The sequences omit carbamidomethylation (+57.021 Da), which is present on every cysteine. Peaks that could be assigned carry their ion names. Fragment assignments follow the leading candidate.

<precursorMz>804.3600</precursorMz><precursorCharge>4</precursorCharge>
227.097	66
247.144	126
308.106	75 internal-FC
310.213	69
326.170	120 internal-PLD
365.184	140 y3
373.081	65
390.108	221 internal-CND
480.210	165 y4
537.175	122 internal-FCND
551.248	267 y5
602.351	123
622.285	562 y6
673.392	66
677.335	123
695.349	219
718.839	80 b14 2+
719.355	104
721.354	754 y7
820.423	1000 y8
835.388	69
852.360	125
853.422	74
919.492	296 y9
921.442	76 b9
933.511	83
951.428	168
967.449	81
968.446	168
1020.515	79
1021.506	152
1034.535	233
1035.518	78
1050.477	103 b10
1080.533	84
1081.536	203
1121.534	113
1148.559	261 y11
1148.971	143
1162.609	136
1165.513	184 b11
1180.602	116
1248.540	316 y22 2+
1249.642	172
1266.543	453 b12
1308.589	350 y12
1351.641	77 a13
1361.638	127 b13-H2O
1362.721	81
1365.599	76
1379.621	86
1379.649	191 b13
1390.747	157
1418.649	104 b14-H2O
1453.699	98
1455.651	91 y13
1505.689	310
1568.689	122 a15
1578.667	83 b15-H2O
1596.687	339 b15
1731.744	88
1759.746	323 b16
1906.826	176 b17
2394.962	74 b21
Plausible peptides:
  HGAKPLDDSEDTLGCYFCNDVVVAADSMK | 99%
Elemental formula: C135H208N36O49S3 | Calculated monoisotopic mass: 3213.4053 Da | Error: +1.7 ppm | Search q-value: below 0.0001 | Order not fixed by the main ion series: H1-D7, D8-S9, N19-D20, S27-K29
Probable second peptide in the scan: FVLSGATLM(ox)APGLTSK, 2+, precursor 804.94. Ions: b2 247.144, y6 602.351, y7 673.392, y9 933.511, y12 1162.609, y13 1249.642, y14 1362.721

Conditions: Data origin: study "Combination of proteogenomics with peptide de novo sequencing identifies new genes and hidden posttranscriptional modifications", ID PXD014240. Derived from Sordaria macrospora. Sample conditions: strain: R19027 (wild type); genotype: wild type; genome: PRJNA391581; material: mycelium; time: 7 days; medium: BMM liquid medium; method: trypsin digestion, pH 8. The peptides come from proteins digested with trypsin.